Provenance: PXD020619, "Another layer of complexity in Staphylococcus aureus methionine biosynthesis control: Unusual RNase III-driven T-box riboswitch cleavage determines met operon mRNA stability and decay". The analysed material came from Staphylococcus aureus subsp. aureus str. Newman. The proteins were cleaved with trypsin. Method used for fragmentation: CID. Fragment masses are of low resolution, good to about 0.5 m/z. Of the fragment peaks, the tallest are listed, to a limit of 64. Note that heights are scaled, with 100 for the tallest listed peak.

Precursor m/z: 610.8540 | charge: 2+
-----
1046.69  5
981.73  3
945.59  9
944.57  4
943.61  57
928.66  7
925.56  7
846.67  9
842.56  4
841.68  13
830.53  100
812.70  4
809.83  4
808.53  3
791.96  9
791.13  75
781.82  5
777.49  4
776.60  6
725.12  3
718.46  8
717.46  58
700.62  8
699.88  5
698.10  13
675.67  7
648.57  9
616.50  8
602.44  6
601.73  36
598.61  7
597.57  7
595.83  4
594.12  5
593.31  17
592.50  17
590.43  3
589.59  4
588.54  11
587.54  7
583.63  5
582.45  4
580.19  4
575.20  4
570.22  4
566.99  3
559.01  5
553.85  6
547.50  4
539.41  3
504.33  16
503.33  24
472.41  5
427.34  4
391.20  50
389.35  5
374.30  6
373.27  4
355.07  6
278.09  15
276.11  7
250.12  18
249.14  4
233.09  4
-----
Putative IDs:
1. NYILTLNLTR - 99%
Chemical formula: C55H93N15O16
Calculated monoisotopic mass: 1219.6925 Da
Bond coverage: 9 of 9
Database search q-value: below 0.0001
Protein match: Sigma factor sigB regulation protein (rsbU, A0A0H3KE27)
Taxon: Staphylococcus aureus
Neutral mass: 1219.693 Da
Peaks accounted for:
ion	m/z
y2	276.11
y3	389.35
y4	503.33
y5	616.50
y6	717.46
y7	830.53
y8	943.61
y8++	472.41
y9++	553.85
b2	278.09
b3	391.20
b4	504.33
b6	718.46
b8	945.59
b9	1046.69
y8-H2O	925.56
b3-H2O	373.27
b3-NH3	374.30
a2	250.12
precursor-H2O++	601.73
y8 isotope	944.57